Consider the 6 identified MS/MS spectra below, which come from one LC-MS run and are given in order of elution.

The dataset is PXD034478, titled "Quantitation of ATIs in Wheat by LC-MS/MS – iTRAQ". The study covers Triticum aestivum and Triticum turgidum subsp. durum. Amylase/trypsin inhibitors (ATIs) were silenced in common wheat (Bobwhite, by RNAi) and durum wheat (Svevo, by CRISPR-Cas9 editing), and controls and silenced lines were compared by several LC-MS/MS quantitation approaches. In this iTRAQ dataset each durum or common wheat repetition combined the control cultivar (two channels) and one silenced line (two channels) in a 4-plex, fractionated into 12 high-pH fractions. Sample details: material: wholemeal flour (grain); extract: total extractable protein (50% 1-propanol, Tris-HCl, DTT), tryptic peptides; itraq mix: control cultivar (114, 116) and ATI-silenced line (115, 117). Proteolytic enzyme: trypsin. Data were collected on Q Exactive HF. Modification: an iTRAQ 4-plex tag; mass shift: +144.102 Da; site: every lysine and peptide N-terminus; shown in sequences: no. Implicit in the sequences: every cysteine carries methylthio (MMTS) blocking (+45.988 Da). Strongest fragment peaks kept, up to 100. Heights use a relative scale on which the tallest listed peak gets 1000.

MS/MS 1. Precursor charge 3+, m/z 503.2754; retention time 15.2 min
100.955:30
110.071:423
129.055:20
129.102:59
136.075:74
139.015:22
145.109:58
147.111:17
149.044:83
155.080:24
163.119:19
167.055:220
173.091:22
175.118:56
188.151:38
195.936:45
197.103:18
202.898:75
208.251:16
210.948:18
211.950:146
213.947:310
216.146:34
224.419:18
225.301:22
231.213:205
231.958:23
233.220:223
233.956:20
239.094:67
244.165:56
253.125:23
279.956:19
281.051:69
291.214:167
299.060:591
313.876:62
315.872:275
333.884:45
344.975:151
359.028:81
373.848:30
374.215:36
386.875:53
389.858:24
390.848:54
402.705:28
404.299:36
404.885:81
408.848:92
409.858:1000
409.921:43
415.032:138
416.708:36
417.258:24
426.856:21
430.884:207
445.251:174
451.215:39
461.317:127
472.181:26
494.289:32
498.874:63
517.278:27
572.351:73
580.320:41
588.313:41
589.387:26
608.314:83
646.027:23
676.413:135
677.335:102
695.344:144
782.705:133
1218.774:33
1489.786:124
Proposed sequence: ATGAYSHSQGIK - confident
Chemical formula: C60[13C]6H106N18[15N]2O20
Theoretical neutral mass: 1506.8034 Da
Precursor error: +0.6 ppm
Neutral mass: 1506.804 Da
Residues whose order the peaks leave open: T2-G3, S8-Q9
Fragment annotation: 291.214 = y1, 404.299 = y2, 461.317 = y3, 676.413 = y5, 216.146 = b1, 374.215 = b3, 445.251 = b4, 608.314 = b5, 695.344 = b6, 416.708 = b7++, 572.351 = y4-NH3, 677.335 = b6-H2O, 451.215 = b8-H2O++, 188.151 = a1, 417.258 = a4, 580.320 = a5, 110.071 = imm. H, 136.075 = imm. Y, 145.109 = cleaved tag

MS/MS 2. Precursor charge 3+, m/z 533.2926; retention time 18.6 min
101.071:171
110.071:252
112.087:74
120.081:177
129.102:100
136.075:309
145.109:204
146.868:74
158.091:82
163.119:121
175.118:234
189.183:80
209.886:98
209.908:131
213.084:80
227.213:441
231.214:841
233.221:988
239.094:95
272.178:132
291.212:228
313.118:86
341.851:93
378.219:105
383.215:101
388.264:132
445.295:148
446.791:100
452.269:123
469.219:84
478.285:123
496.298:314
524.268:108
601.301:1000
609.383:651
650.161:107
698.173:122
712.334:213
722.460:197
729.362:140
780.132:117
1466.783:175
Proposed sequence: HTIILM[Oxidation]QPSQNR - confident
Chemical formula: C65[13C]3H116N21[15N]O20S
Theoretical neutral mass: 1596.8528 Da
Precursor error: +2.0 ppm
Neutral mass: 1596.856 Da
Residues whose order the peaks leave open: H1-T2, P8-N11
Fragment annotation: 175.118 = y1, 601.301 = y5, 729.362 = y6, 383.215 = b2, 496.298 = b3, 609.383 = b4, 722.460 = b5, 158.091 = y1-NH3, 712.334 = y6-NH3, 478.285 = b3-H2O, 101.071 = imm. Q, 110.071 = imm. H, 112.087 = imm. R-NH3, 145.109 = cleaved tag

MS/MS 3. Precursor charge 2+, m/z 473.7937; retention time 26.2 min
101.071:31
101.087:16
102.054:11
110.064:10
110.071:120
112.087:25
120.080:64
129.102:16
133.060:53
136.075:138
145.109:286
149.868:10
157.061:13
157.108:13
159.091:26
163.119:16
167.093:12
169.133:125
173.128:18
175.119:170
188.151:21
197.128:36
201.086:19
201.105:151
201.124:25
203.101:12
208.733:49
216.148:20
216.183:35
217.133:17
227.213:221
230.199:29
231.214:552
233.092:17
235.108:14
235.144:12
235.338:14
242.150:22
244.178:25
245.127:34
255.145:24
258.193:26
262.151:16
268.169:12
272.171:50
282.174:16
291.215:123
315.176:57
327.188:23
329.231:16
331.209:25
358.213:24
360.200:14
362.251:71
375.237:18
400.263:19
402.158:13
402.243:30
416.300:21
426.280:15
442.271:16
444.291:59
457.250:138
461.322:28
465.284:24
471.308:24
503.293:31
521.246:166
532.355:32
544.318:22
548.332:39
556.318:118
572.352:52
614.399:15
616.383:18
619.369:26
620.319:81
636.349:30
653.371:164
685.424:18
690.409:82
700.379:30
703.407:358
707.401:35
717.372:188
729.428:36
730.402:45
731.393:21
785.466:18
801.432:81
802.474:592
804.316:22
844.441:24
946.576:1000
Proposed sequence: VSLQLSR - probable
Chemical formula: C38[13C]3H75N12[15N]O12
Theoretical neutral mass: 945.5729 Da
Precursor error: -0.1 ppm
Neutral mass: 945.573 Da
Residues whose order the peaks leave open: none
Fragment annotation: 175.119 = y1, 262.151 = y2, 375.237 = y3, 503.293 = y4, 616.383 = y5, 703.407 = y6, 244.178 = b1, 331.209 = b2, 444.291 = b3, 572.352 = b4, 685.424 = b5, 157.108 = y1-H2O, 245.127 = y2-NH3, 358.213 = y3-NH3, 426.280 = b3-H2O, 216.183 = a1, 416.300 = a3, 465.284 = parent-NH3++, 946.576 = parent, 101.071 = imm. Q, 112.087 = imm. R-NH3, 145.109 = cleaved tag

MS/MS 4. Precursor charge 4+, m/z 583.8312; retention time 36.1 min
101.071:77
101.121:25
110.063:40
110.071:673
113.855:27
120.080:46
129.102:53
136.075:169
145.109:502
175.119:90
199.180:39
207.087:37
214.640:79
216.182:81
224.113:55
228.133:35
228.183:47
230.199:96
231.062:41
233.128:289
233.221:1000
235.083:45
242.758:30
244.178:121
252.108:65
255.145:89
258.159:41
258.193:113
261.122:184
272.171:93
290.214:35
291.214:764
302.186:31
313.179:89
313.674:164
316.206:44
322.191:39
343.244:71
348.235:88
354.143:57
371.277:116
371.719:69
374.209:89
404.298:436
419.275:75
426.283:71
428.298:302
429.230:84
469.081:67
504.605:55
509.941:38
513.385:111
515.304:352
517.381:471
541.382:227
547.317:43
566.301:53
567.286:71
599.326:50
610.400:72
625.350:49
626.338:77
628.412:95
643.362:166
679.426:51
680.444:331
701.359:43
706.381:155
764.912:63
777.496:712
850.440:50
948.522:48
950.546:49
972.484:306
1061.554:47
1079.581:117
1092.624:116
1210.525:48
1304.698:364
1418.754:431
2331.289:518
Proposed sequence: VVTFDKNPDNHPYLLK - confident
Chemical formula: C100[13C]9H170N25[15N]3O28
Theoretical neutral mass: 2331.2952 Da
Precursor error: +0.2 ppm
Neutral mass: 2331.296 Da
Residues whose order the peaks leave open: T3-D5, K6-N7, P8-D9
Fragment annotation: 291.214 = y1, 404.298 = y2, 517.381 = y3, 680.444 = y4, 777.496 = y5, 244.178 = b1, 343.244 = b2, 706.381 = b5, 1092.624 = b7, 1304.698 = b9, 1418.754 = b10, 426.283 = b3-H2O, 701.359 = b10-NH3++, 216.182 = a1, 224.113 = internal NH-CO, 233.128 = internal PY-CO, 252.108 = internal NH, 261.122 = internal PY, 374.209 = internal PYL, 599.326 = internal DKNP, 110.071 = imm. H, 120.080 = imm. F, 136.075 = imm. Y, 145.109 = cleaved tag

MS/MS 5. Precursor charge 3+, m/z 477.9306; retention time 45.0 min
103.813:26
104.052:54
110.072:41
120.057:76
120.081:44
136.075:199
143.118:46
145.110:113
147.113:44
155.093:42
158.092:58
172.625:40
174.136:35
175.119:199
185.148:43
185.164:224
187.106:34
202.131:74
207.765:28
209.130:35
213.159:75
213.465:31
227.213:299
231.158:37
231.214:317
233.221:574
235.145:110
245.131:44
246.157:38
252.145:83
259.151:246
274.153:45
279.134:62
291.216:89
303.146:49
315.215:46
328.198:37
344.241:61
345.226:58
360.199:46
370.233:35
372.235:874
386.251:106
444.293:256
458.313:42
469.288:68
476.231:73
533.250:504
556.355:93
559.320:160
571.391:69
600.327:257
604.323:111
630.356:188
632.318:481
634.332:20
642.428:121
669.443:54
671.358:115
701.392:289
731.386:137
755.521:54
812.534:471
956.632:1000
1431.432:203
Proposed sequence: EMAGVVAADVGIR - confident
Chemical formula: C58[13C]3H106N17[15N]O19S
Theoretical neutral mass: 1430.7673 Da
Precursor error: +1.8 ppm
Neutral mass: 1430.770 Da
Residues whose order the peaks leave open: M2-A3, G11-I12
Fragment annotation: 175.119 = y1, 345.226 = y3, 444.293 = y4, 559.320 = y5, 630.356 = y6, 701.392 = y7, 274.153 = b1, 476.231 = b3, 533.250 = b4, 632.318 = b5, 731.386 = b6, 158.092 = y1-NH3, 328.198 = y3-NH3, 246.157 = a1, 604.323 = a5, 104.052 = imm. M, 145.110 = cleaved tag
Likely also present: GIAIGLLR, charge 2, m/z 478.82; its peaks: 315.215 = b2, 386.251 = b3, 556.355 = b5, 571.391 = y5, 642.428 = y6, 669.443 = b6

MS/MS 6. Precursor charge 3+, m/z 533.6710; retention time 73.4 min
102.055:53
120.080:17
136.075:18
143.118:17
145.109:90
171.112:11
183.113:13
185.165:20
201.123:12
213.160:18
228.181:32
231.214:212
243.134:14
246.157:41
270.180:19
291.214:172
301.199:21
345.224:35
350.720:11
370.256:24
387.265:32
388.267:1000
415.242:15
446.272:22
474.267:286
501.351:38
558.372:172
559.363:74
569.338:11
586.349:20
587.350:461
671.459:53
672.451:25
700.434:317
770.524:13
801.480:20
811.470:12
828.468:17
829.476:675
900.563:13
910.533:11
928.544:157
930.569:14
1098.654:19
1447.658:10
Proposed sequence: TVELLEVLGLPK - confident
Chemical formula: C69[13C]6H131N15[15N]2O20
Theoretical neutral mass: 1597.9898 Da
Precursor error: +0.8 ppm
Neutral mass: 1597.991 Da
Residues whose order the peaks leave open: none
Fragment annotation: 291.214 = y1, 388.267 = y2, 501.351 = y3, 558.372 = y4, 671.459 = y5, 770.524 = y6, 246.157 = b1, 345.224 = b2, 474.267 = b3, 587.350 = b4, 700.434 = b5, 829.476 = b6, 928.544 = b7, 1098.654 = b9, 370.256 = y2-H2O, 569.338 = b4-H2O, 811.470 = b6-H2O, 910.533 = b7-H2O, 446.272 = a3, 801.480 = a6, 143.118 = internal LG-CO, 171.112 = internal LG, 185.165 = internal VL-CO, 213.160 = internal VL, 243.134 = internal EL, 270.180 = internal VLG, 102.055 = imm. E, 145.109 = cleaved tag